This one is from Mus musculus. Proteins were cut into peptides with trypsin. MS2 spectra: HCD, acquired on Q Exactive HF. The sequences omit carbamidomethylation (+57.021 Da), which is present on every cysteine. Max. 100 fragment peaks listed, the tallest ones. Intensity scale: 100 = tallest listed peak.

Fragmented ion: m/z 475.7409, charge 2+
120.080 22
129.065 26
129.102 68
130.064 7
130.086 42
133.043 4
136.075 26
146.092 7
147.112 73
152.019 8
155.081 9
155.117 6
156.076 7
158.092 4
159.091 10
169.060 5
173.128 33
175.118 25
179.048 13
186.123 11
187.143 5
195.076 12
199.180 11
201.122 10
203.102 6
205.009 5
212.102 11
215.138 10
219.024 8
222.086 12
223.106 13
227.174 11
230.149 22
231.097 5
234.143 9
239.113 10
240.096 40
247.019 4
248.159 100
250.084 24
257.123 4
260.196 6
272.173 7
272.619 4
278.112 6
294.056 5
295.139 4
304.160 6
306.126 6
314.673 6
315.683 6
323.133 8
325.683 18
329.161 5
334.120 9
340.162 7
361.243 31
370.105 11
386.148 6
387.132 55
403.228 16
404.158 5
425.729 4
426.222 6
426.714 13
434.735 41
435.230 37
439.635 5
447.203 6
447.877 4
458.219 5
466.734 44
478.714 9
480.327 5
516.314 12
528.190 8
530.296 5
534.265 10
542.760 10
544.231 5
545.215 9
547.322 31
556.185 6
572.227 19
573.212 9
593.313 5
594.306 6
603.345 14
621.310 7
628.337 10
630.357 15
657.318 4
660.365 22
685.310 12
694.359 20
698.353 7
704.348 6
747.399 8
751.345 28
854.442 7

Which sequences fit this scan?
1. QQM[Oxidation]WITK, probability 99%

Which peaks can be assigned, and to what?
147.112: y1 +K | 248.159: y2 +T | 361.243: y3 +I | 547.322: y4 +W | 694.359: y5 +M[Oxidation] | 257.123: b2 +QQ | 404.158: b3 +M[Oxidation] | 129.102: y1-H2O | 130.086: y1-NH3 | 230.149: y2-H2O | 530.296: y4-NH3 | 630.357: y5-CH4SO | 239.113: b2-H2O | 240.096: b2-NH3 | 340.162: b3-CH4SO | 386.148: b3-H2O | 387.132: b3-NH3 | 572.227: b4-H2O | 573.212: b4-NH3 | 685.310: b5-H2O | 466.734: parent-H2O^2+ | 447.203: M[Oxidation]WI internal | 159.091: immonium W

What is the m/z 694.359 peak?
The annotation at m/z 694.359 is y5, which stands for the last 5 residues (MWITK), charge 1+.

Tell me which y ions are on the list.
y1, y2, y3, y4 and y5.

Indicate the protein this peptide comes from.
Actin, alpha skeletal muscle (Acta1, P68134), residues 355 to 361.

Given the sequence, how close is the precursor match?
With a calculated m/z of 475.7418, the error comes to -2.0 ppm.